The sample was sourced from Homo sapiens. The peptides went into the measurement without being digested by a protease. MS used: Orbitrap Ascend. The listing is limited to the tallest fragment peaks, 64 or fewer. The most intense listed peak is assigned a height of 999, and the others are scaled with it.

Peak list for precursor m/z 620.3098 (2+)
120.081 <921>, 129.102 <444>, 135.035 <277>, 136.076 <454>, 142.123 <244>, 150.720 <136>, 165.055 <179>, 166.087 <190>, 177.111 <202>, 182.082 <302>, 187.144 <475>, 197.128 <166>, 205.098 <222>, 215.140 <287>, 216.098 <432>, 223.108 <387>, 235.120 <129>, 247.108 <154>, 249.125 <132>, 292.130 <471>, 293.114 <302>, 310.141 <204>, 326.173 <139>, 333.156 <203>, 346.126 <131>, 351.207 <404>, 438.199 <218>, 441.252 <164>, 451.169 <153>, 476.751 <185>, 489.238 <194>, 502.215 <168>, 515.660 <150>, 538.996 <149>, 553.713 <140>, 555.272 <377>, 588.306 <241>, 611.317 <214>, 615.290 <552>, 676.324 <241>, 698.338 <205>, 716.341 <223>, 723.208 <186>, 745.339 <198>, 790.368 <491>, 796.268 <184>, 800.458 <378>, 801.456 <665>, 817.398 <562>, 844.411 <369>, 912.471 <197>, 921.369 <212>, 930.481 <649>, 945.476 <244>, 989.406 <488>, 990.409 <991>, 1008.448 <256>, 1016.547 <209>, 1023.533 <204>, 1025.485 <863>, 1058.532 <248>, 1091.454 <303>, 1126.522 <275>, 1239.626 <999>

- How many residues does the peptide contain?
  The peptide is 10 residues long.

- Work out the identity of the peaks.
  y1+ = 182.082; y2+ = 310.141; y8+ = 1025.485; y9+ = 1126.522; b2+ = 215.140; b6+ = 716.341; b7+ = 817.398; b8+ = 930.481; b9+ = 1058.532; y2-H2O+ = 292.130; y2-NH3+ = 293.114; y8-NH3+ = 1008.448; b2-H2O+ = 197.128; b3-H2O+ = 326.173; b6-H2O+ = 698.338; b8-H2O+ = 912.471; a2+ = 187.144; internal TED = 346.126; internal EDKE = 502.215; Y immonium = 136.076

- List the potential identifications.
  * LTEDKETLQY | 99%

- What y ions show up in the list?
  y1, y2, y8 and y9.

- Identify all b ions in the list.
  b2, b6, b7, b8 and b9.

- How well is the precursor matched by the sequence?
  Theory gives m/z 620.3088; the error is then +1.6 ppm.